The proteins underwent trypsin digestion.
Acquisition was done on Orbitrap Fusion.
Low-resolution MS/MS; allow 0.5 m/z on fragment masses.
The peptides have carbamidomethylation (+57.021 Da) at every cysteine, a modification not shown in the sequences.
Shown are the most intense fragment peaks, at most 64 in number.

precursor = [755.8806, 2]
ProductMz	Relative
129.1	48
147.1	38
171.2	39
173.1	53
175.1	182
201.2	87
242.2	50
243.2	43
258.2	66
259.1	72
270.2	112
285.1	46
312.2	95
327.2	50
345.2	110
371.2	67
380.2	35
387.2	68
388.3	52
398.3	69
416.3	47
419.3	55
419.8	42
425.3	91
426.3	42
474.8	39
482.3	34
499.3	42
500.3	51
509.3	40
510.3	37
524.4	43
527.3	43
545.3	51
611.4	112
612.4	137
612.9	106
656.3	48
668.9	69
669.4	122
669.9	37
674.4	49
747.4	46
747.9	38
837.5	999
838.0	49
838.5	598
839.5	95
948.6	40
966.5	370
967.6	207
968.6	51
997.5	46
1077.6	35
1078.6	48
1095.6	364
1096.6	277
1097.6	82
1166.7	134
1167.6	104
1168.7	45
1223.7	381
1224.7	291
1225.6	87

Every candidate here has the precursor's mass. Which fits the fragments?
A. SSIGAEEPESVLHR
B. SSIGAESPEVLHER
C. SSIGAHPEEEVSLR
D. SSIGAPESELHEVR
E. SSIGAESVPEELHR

A: SSIGAEEPESVLHR. Series b and y, matched ions: 17 for A, 10 for B, 8 for C, 9 for D and 12 for E.

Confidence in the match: very high, 99%
Matched peaks:
ion	m/z
a2	147.1
b2 or y1	175.1
b3-18	270.2
y2	312.2
b4-18	327.2
b4	345.2
b5-18	398.3
b5	416.3
y7^2+	419.3
y3	425.3
y4	524.4
b6-18	527.3
b6	545.3
y5	611.4
y11^2+	612.4
b7-18	656.3
b7	674.4
y7	837.5
y8-18	948.6
y8	966.5
y8 M+1	967.6
y9-18	1077.6
y9-17	1078.6
y9	1095.6
y9 M+1	1096.6
y10	1166.7
y10 M+1	1167.6
y11	1223.7
y11 M+1	1224.7